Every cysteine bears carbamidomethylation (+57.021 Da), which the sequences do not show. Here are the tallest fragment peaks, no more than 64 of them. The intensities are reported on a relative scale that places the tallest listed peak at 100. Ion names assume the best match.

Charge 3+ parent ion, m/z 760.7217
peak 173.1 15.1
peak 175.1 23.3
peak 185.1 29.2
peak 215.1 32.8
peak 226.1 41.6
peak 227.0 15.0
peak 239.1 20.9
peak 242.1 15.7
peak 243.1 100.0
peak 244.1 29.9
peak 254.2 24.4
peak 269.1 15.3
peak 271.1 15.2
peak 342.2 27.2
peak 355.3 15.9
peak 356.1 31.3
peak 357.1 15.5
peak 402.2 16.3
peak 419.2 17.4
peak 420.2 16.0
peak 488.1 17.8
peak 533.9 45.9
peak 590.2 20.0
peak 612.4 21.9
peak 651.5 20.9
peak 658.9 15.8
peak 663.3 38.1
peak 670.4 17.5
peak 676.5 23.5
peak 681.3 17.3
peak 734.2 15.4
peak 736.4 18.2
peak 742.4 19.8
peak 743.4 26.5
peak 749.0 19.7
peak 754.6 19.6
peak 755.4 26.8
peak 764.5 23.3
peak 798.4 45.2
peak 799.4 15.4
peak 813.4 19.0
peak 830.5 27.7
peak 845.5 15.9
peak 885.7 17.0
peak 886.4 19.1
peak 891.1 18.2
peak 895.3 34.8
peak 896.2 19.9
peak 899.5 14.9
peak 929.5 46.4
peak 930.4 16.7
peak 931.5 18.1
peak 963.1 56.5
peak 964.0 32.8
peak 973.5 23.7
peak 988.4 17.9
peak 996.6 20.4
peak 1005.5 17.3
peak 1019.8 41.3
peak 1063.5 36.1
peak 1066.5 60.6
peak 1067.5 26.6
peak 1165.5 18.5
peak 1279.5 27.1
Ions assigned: 243.1 [b(2)], 1066.5 [y(8)], 963.1 [y(15)(2+)], 929.5 [y(7)], 533.9 [y(8)(2+)], 798.4 [y(6)], 226.1 [b(2)-NH3], 1019.8 [y(16)(2+)], 1063.5 [b(17)(2+)], 895.3 [y(14)(2+)], 215.1 [a(2)], 356.1 [b(3)], 830.5 [y(13)(2+)], 1067.5 [y(8)+i], 254.2 [y(2)], 676.5 [b(11)(2+)], 612.4 [y(5)], 651.5 [y(10)(2+)], 742.4 [b(12)(2+)], 1165.5 [y(9)], 736.4 [b(6)], 930.4 [y(7)+i], 355.3 [y(3)], 799.4 [y(6)+i], 899.5 [b(14)(2+)]
Plausible peptides:
* NQLK[Label:13C(6)15N(2)]EDQDK[Label:13C(6)15N(2)]VHMWEQTVK[Label:13C(6)15N(2)] (prob. 99%)
Mods: a heavy SILAC label on K4, a heavy SILAC label on K9 and a heavy SILAC label on K18
Molecular formula: C79[13C]18H154N22[15N]6O32S
Calculated mass: 2279.1431 Da
Mass error: +0.1 ppm
Protein match: Structural maintenance of chromosomes protein 1A (SMC1A, Q14683)
Location: 826-843
Species: Homo sapiens
Measured neutral mass: 2279.143 Da
Stretches of unproven order: N1-Q2, Q7-D8

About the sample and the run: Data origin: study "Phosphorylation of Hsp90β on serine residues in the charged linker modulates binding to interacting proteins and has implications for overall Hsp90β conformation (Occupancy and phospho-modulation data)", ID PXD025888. The specimen is from Homo sapiens. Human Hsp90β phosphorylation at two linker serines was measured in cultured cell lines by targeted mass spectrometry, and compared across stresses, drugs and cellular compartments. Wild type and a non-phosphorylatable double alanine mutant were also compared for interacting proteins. The instrument was Orbitrap Fusion. Expect fragment mass errors of up to 0.5 m/z.